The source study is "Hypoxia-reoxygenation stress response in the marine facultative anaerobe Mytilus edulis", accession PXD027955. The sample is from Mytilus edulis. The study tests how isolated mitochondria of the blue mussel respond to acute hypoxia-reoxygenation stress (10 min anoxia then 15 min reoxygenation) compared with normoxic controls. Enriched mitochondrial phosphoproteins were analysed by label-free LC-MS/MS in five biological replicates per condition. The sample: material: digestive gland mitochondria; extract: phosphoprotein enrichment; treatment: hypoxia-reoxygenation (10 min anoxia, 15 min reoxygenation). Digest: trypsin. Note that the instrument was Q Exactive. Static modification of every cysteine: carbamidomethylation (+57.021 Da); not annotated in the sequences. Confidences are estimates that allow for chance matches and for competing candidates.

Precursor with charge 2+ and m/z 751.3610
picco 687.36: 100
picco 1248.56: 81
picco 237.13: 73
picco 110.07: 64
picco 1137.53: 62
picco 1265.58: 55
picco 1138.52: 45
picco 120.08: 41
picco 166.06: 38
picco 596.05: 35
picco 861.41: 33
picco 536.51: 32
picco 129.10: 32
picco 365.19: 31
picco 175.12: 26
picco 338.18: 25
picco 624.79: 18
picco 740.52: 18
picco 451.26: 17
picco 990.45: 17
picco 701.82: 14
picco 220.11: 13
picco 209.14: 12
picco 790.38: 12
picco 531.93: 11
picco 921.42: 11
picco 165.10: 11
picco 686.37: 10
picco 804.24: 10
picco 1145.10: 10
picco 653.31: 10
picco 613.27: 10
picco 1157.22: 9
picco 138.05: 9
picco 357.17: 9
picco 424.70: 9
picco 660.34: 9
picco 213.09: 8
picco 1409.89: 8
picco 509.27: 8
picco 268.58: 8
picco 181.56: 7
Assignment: VHQFEAHSDYIR (99%)
Theoretical neutral mass: 1500.7110 Da | Precursor mass error: -2.3 ppm | Explained intensity: 53% | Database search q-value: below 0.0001 | Observed mass: 1500.707 Da
Fragment assignments: 1248.56 -> y10-NH3+, 237.13 -> b2+, 110.07 -> H immonium, 1137.53 -> y9+, 1265.58 -> y10+, 120.08 -> F immonium, 861.41 -> y7+, 365.19 -> b3+, 175.12 -> y1+, 624.79 -> y10-NH3++, 451.26 -> y3+, 990.45 -> y8+, 701.82 -> y11++, 209.14 -> a2+, 790.38 -> y6+, 653.31 -> y5+